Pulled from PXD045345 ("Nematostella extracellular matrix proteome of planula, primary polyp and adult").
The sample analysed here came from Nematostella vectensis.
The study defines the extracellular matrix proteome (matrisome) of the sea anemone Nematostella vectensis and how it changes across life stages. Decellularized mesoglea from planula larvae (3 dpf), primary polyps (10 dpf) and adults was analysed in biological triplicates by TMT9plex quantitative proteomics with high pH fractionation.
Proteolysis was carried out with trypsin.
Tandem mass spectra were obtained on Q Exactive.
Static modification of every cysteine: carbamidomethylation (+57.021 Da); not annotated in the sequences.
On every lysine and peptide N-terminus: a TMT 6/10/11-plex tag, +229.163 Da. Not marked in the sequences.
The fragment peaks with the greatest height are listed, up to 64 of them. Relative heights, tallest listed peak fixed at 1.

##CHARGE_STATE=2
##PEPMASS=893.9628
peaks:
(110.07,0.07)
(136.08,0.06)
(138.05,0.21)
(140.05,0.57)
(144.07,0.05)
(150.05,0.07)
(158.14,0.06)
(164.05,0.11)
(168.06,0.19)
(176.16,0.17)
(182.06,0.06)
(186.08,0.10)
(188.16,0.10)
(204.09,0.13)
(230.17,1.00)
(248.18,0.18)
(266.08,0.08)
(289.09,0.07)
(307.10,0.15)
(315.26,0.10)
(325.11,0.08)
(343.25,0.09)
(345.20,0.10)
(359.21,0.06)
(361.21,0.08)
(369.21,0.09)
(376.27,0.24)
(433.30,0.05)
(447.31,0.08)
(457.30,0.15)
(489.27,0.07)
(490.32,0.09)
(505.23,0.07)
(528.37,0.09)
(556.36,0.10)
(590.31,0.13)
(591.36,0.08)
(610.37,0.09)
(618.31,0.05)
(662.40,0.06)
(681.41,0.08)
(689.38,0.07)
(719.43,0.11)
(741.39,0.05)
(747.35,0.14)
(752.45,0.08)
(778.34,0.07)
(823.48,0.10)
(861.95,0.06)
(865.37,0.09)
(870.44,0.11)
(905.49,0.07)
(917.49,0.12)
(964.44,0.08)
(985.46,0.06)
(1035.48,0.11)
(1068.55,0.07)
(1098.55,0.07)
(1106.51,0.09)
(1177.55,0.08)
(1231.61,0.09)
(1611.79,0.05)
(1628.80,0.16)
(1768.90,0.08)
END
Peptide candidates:
* DCLCSVAAAYAK: 0.99
Error: -2.7 ppm; Share of listed intensity explained: 35%; Order not fixed by the main ion series: none
Assignments: 376.27 y1, 447.31 y2, 610.37 y3, 681.41 y4, 752.45 y5, 823.48 y6, 345.20 b1, 505.23 b2, 618.31 b3, 778.34 b4, 865.37 b5, 964.44 b6, 1035.48 b7, 1106.51 b8, 1177.55 b9, 590.31 a3, 136.08 immonium Y, 230.17 whole tag